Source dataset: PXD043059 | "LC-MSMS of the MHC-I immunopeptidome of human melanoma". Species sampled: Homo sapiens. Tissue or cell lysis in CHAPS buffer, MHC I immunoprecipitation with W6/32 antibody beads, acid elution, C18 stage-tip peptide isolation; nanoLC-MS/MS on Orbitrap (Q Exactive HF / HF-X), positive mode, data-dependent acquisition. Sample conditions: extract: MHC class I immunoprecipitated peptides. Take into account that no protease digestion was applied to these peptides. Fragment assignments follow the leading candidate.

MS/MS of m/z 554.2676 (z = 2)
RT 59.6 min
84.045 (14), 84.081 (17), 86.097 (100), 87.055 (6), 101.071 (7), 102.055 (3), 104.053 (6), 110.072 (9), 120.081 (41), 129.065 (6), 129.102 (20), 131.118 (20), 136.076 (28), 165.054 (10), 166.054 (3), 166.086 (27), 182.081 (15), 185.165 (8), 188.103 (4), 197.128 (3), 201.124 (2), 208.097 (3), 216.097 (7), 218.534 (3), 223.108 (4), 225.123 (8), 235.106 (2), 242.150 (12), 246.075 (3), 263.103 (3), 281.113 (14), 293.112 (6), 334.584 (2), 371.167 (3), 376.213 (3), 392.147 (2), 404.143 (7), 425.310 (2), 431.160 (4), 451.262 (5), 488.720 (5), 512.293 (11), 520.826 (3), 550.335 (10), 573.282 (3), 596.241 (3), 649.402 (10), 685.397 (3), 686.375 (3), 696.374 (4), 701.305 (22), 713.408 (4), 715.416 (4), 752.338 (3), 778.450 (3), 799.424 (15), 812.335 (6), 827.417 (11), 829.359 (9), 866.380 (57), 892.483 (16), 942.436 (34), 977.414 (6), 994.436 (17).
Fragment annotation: 166.086 = y1, 281.113 = y2, 596.241 = y5, 752.338 = y6, 866.380 = y7, 994.436 = y8, 242.150 = b2, 512.293 = b4, 696.374 = b6, 827.417 = b7, 942.436 = b8, 263.103 = y2-H2O, 977.414 = y8-NH3, 488.720 = y8-H2O++, 225.123 = b2-NH3, 799.424 = a7, 431.160 = internal PSMD, 84.045 = Q-NH3 immonium, 86.097 = L/I immonium, 87.055 = N immonium, 101.071 = Q immonium, 104.053 = M immonium, 120.081 = F immonium
Leading candidate: LQNRPSMDF [0.99]
Chemical formula: C47H74N14O15S; Calculated mass: 1106.5179 Da; Error: +2.5 ppm; Protein match: Dihydroxyacetone phosphate acyltransferase (GNPAT, O15228); Protein positions: 394-402; Neutral mass: 1106.521 Da; Order not fixed by the main ion series: P5-S6
Likely interfering peptide: NTNEVVIRY (2+), giving 182.081 = y1, 216.097 = b2, 451.262 = y3, 550.335 = y4, 649.402 = y5, 892.483 = y7